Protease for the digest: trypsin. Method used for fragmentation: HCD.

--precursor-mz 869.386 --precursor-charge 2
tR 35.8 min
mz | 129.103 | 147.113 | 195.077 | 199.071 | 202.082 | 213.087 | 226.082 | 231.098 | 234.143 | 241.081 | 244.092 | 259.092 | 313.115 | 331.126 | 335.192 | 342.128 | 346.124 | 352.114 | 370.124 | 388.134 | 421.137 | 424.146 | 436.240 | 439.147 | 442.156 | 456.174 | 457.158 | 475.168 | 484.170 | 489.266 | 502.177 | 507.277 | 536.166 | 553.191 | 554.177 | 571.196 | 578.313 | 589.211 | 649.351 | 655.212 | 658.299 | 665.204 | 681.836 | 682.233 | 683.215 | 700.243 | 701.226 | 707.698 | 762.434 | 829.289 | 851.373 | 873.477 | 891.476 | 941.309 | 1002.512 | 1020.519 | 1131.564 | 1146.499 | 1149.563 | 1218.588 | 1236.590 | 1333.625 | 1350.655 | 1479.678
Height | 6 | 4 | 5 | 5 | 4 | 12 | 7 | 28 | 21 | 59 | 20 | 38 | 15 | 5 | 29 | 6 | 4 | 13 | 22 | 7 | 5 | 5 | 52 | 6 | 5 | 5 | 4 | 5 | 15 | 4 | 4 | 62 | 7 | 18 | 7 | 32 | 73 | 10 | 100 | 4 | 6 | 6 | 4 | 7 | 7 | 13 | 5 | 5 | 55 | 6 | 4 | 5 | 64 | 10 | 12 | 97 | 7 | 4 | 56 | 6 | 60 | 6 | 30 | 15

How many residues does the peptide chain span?
It contains 16 residues.

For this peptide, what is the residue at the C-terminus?
That is lysine (K).

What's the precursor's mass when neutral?
The neutral mass is 1736.757 Da, from (m/z − 1.00728) × 2.

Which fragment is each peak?
y1	147.113
y2	234.143
y3	335.192
y4	436.240
y5	507.277
y6	578.313
y7	649.351
y8	762.434
y9	891.476
y10	1020.519
y11	1149.563
y12	1236.590
y14	1479.678
b2	259.092
b3	388.134
b4	502.177
b5	589.211
y1-H2O	129.103
y5-H2O	489.266
y10-H2O	1002.512
y12-H2O	1218.588
b2-H2O	241.081
b3-H2O	370.124
b4-H2O	484.170
b5-H2O	571.196
b6-H2O	700.243
b6-NH3	701.226
b7-H2O	829.289
a2	231.098
int(NS)	202.082
int(EN-H2O)	226.082
int(EN)	244.092
int(ENS-H2O)	313.115
int(ENS)	331.126
int(SEE)	346.124
int(SEEE)	475.168

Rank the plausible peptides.
EEENSEEELAAATTSK (0.99)

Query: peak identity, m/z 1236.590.
For m/z 1236.590, the assignment is y12: the last 12 residues (SEEELAAATTSK), charge 1+.

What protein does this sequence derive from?
Myb-related protein B (MYBL2, P10244), residues 237 to 252.

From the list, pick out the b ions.
b2, b3, b4 and b5.